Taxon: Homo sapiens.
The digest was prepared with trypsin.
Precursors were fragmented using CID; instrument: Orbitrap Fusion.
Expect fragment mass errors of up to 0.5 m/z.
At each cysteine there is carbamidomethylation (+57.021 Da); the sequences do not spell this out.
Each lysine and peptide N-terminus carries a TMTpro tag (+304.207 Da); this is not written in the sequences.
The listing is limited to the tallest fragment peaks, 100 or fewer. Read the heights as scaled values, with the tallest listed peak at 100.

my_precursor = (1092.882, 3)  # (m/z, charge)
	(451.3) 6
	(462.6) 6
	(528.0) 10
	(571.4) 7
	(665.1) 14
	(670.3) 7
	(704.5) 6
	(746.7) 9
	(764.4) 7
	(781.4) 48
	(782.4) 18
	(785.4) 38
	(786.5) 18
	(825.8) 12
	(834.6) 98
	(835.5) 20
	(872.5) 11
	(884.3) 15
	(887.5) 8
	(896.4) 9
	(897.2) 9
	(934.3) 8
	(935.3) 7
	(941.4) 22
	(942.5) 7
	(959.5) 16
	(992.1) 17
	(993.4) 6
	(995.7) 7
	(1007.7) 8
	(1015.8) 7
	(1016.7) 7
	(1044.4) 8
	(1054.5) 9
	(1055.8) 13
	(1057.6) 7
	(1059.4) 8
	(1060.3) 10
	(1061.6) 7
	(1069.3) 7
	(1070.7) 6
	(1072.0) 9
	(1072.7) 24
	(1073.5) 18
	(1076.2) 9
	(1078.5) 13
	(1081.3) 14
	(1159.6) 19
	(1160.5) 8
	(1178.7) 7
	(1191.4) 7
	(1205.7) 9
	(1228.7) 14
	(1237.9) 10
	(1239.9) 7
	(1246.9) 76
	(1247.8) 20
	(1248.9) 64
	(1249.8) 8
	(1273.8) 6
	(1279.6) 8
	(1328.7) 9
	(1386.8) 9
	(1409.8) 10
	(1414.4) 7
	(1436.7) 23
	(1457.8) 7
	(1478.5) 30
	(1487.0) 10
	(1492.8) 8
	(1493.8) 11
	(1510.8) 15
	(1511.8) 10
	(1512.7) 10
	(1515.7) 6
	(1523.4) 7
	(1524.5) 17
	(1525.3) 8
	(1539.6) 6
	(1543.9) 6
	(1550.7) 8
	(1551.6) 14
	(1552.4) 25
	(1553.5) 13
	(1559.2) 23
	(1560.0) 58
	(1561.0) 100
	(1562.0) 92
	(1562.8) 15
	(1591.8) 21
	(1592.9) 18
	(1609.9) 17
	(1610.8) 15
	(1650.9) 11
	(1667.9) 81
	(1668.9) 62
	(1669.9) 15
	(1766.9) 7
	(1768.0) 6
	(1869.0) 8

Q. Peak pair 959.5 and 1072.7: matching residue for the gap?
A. A residue mass of 113.1, that of leucine or isoleucine (L/I), matches the observed gap of 113.2.

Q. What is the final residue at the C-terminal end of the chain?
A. It is arginine (R).

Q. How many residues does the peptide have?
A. Residue count: 23.

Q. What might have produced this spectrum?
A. TTYDSSLSSYTVPLEKDNSEEFR
P(correct): 0.99

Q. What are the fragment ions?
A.
m/z 451.3: y3
m/z 781.4: y6
m/z 896.4: y7
m/z 1328.7: y8
m/z 665.1: y8 2+
m/z 1457.8: y9
m/z 1667.9: y11
m/z 834.6: y11 2+
m/z 1766.9: y12
m/z 884.3: y12 2+
m/z 1059.4: y15 2+
m/z 1246.9: y19 2+
m/z 670.3: b3
m/z 785.4: b4
m/z 872.5: b5
m/z 959.5: b6
m/z 1072.7: b7
m/z 1409.8: b10
m/z 1510.8: b11
m/z 1609.9: b12
m/z 1191.4: b16 2+
m/z 1248.9: b17 2+
m/z 1478.5: b21 2+
m/z 764.4: y6-NH3
m/z 1237.9: y19-H2O 2+
m/z 1228.7: b9-H2O
m/z 1492.8: b11-H2O
m/z 1591.8: b12-H2O
m/z 1239.9: b17-H2O 2+
m/z 1159.6: b8 or y17 2+
m/z 782.4: y6 isotope
m/z 786.5: b4 isotope
m/z 1073.5: b7 isotope
m/z 1511.8: b11 isotope
m/z 1592.9: b12-H2O isotope
m/z 1610.8: b12 isotope
m/z 1668.9: y11 isotope
m/z 1768.0: y12 isotope

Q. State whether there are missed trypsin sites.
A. The sequence shows 1: after K16.

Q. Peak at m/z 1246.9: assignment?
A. The ion observed at m/z 1246.9 is y19 2+. It represents the last 19 residues (SSLSSYTVPLEKDNSEEFR), charge 2+.